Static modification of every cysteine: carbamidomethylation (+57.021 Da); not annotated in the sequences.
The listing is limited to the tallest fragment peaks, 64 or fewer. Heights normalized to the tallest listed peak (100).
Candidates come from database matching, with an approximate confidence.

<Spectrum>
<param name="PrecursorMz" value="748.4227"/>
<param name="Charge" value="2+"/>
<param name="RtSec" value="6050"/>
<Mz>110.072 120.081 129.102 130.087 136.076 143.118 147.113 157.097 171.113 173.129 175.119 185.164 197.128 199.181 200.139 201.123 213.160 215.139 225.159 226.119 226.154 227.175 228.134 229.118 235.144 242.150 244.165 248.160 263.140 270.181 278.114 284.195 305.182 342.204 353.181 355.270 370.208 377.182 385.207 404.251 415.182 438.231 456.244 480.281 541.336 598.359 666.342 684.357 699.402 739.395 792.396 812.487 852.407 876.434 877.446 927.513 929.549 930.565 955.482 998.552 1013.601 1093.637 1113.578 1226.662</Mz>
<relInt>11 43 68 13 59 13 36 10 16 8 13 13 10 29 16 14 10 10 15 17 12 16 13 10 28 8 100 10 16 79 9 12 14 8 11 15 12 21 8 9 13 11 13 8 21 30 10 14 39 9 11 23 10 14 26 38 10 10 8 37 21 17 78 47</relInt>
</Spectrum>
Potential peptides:
1) VGILDADITGPSIPK (99%)
Modified residues: none | Calculated mass: 1494.8294 Da | Mass error: +1.0 ppm | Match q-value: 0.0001
Assigned peaks:
y1: 147.113
y2: 244.165
y5: 541.336
y6: 598.359
y7: 699.402
y8: 812.487
y9: 927.513
y10: 998.552
y11: 1113.578
y12: 1226.662
b2: 157.097
b3: 270.181
b7: 684.357
y1-NH3: 130.087
y2-H2O: 226.154
b5-H2O: 480.281
b7-H2O: 666.342
a2: 129.102
int. GI-CO: 143.118
int. GI: 171.113
int. SI-CO: 173.129
int. IT-H2O: 197.128
int. IL-CO: 199.181
int. SI: 201.123
int. IT: 215.139
int. IL: 227.175
int. LD: 229.118
int. GIL: 284.195
int. ILD: 342.204
int. LDAD: 415.182

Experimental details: The digest was prepared with trypsin.